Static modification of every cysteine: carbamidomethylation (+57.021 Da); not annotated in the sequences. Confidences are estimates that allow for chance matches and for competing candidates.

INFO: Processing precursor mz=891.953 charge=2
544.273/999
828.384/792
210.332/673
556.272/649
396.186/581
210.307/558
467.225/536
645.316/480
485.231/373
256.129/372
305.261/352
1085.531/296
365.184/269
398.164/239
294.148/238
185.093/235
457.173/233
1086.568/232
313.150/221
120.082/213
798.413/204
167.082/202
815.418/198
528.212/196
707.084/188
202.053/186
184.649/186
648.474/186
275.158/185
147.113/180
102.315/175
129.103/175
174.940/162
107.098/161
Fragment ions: y(5)+ at 544.273 | b(7)+ at 556.272 | b(5)-H2O+ at 396.186 | b(6)-H2O+ at 467.225 | y(6)+ at 645.316 | b(6)+ at 485.231 | b(3)+ at 256.129 | int. PNGE at 398.164 | b(2)+ at 185.093 | b(4)+ at 313.150 | y(8)-NH3+ at 798.413 | b(2)-H2O+ at 167.082 | y(8)+ at 815.418 | y(1)+ at 147.113 | y(1)-H2O+ at 129.103
Peptide call: [Acetyl]-AAAGTAAAAGAAAAVTPNGEK (40%)
Neutral mass: 1781.891 Da

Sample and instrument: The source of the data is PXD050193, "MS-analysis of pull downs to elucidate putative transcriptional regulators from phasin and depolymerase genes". Origin (species): Cupriavidus necator H16. Promoter pull-down assays with crude protein extracts of a Ralstonia eutropha (Cupriavidus necator) H16-derived PHA copolymer-producing strain were used to find putative transcriptional regulators of the phasin gene phaP1 and the depolymerase genes phaZ3 and phaZ5. Extracts came from the growth phase (24 h, basal PHA) and the PHA-accumulation phase (72 h) on canola oil. The sample: strain: Re2058/pCB113 (derived from H16); material: promoter pull-down eluate from crude protein extract; medium: mineral salts medium with canola oil and urea; treatment: promoter DNA pull-down. The digest was prepared with trypsin. For these measurements the instrument was Q Exactive HF. The software merged each recognised isotope cluster into one peak at charge 1.